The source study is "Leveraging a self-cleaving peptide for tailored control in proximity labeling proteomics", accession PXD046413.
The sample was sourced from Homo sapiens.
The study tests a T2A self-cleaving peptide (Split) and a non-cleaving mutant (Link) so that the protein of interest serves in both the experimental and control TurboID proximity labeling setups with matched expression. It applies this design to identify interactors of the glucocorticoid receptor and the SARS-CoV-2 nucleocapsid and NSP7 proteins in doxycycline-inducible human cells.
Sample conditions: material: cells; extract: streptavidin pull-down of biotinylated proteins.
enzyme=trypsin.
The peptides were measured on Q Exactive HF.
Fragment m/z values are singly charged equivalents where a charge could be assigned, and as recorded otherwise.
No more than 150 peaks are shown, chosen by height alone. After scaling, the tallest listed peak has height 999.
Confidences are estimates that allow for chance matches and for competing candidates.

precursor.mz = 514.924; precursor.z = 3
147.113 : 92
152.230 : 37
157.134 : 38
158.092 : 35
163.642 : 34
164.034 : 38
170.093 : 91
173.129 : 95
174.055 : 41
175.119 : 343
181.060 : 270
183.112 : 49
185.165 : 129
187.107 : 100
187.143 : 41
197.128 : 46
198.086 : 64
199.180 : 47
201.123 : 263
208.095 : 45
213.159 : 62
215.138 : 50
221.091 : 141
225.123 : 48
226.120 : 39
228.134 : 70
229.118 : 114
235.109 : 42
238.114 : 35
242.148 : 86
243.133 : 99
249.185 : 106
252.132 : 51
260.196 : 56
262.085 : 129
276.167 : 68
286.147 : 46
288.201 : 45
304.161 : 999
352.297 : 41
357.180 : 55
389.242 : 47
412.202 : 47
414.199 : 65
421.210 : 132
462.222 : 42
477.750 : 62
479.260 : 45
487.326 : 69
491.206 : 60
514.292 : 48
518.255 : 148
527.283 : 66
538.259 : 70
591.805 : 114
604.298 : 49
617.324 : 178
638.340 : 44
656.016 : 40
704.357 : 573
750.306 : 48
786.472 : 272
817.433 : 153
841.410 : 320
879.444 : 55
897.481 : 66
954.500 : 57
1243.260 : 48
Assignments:
- 175.119: y1 +R
- 229.118: b2 +DL
- 704.357: b6
- 817.433: b7 +L
- 954.500: b8 +H
- 477.750: b8(2+)
- 158.092: y1-NH3
- 201.123: a2
Top hit: DLIKSM(+15.99)LHDDPSR [probable]
Explained intensity: 22%
Cleavages seen: 5 of 12
Source protein: Serine/threonine-protein kinase Kist (UHMK1, Q8TAS1)
Protein positions: 279-291
Protein's organism: Homo sapiens
Measured neutral mass: 1541.750 Da